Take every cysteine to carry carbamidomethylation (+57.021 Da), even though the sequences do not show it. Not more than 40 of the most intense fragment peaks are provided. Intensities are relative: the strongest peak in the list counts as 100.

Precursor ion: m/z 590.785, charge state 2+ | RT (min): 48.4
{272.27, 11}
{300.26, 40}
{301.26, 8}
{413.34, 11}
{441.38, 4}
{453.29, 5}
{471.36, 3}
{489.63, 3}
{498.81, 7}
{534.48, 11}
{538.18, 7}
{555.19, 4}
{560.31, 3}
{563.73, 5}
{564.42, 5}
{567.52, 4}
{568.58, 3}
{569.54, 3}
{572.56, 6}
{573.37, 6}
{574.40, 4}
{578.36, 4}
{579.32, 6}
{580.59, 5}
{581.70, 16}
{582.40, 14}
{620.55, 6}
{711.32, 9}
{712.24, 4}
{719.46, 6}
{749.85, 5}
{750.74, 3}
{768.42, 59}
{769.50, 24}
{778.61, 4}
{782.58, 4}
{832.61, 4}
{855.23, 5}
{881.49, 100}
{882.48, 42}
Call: IWIGEEYDR, 0.99
Formula: C54H77N13O17
Calculated mass: 1179.5560 Da
Explained intensity: 72%
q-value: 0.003
Organism: Mus musculus
Order not shown by the fragments: Y7-R9
Explained peaks:
{272.27, 11} "a2"
{300.26, 40} "b2"
{301.26, 8} "?"
{413.34, 11} "b3"
{441.38, 4} "y7^2"
{453.29, 5} "y3"
{471.36, 3} "?"
{489.63, 3} "?"
{498.81, 7} "?"
{534.48, 11} "y8^2"
{538.18, 7} "?"
{555.19, 4} "?"
{560.31, 3} "?"
{563.73, 5} "?"
{564.42, 5} "y4-18"
{567.52, 4} "?"
{568.58, 3} "?"
{569.54, 3} "?"
{572.56, 6} "?"
{573.37, 6} "?"
{574.40, 4} "?"
{578.36, 4} "?"
{579.32, 6} "?"
{580.59, 5} "?"
{581.70, 16} "p-18^2"
{582.40, 14} "?"
{620.55, 6} "?"
{711.32, 9} "y5"
{712.24, 4} "y5 iso1"
{719.46, 6} "?"
{749.85, 5} "?"
{750.74, 3} "?"
{768.42, 59} "y6"
{769.50, 24} "y6 iso1"
{778.61, 4} "?"
{782.58, 4} "?"
{832.61, 4} "?"
{855.23, 5} "?"
{881.49, 100} "y7"
{882.48, 42} "y7 iso1"

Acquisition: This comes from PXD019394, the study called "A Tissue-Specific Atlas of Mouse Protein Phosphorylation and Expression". The sample was sourced from Mus musculus. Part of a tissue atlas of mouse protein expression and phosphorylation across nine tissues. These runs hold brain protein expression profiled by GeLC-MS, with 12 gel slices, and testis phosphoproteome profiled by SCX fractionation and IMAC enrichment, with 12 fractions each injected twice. Experimental condition: run type: fraction series; material: brain; extract: whole proteome, in-gel tryptic digest; fraction: 2. Proteins were digested with trypsin. Peptides were fragmented with CID and the spectra were recorded on LTQ Orbitrap. Low-resolution MS/MS; allow 0.5 m/z on fragment masses.